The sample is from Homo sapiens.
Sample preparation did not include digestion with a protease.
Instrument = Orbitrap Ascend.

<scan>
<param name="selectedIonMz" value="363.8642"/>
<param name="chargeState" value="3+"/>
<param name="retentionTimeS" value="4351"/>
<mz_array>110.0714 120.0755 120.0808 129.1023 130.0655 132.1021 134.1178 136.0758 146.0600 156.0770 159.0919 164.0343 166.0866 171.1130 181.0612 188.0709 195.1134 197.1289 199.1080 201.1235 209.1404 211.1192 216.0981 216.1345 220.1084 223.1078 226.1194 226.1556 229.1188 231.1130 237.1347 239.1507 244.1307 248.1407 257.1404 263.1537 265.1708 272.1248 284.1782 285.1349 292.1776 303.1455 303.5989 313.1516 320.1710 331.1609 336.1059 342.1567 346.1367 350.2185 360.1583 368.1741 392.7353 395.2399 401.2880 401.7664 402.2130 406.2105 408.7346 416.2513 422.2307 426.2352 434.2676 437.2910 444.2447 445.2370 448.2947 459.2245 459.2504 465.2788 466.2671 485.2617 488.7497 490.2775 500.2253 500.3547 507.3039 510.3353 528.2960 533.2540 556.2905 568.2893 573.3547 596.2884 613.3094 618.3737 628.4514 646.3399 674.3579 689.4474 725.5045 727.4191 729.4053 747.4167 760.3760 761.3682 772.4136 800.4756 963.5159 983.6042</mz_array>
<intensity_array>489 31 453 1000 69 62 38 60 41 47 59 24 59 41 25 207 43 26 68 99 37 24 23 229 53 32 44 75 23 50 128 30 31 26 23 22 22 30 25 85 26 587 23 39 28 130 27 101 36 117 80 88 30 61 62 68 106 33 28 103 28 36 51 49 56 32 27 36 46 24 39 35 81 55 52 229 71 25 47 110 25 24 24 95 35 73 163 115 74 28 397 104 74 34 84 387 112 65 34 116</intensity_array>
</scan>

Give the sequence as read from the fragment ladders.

In neutral form, the 3+ precursor at m/z 363.8642 has a mass of 1088.571 Da.

y series from the C-terminal end, starting value H2O + H+ (19.018):
y1 166.0866: +147.0688 = F
y2 303.1455: +137.0589 = H
y3 402.2130: +99.0675 = V
y4 533.2540: +131.0410 = M
y5 646.3399: +113.0859 = L/I
y6 761.3682: +115.0283 = D
Last y -> MH+ (whole peptide): 328.21 = a stretch that the mass alone does not identify

Reading the b ions from the N-terminus, with a proton (1.007) as the start:
b2 201.1235: +200.1162 = a mass that would fit L/I + S, or T + V
b4 444.2447: +243.1212 = a mass that would fit D + K, or R + S

Given the precursor mass, the b ion at 201.1235 and the y ion at 761.3682 break bonds that are 128.09 apart: K

Reading, N- to C-terminus: {200.1162}KDLMVHF (unresolved stretches are given as masses). Any L could be I.

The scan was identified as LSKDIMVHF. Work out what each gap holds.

200.1162: LS, 200.116 by calculation
The peptide's calculated mass is 1088.569 Da.

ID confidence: 99%
Assigned peaks: [(110.0714, "Imm-H"), (120.0808, "Imm-F"), (166.0866, "y1"), (201.1235, "b2"), (285.1349, "y2-H2O"), (303.1455, "y2"), (313.1516, "int(SKD-H2O)"), (331.1609, "int(SKD)"), (360.1583, "int(DIM)"), (368.1741, "int(MVH)"), (402.2130, "y3"), (416.2513, "a4"), (426.2352, "b4-H2O"), (444.2447, "b4"), (445.2370, "y7++"), (459.2245, "int(DIMV)"), (488.7497, "y8++"), (533.2540, "y4"), (646.3399, "y5"), (761.3682, "y6")]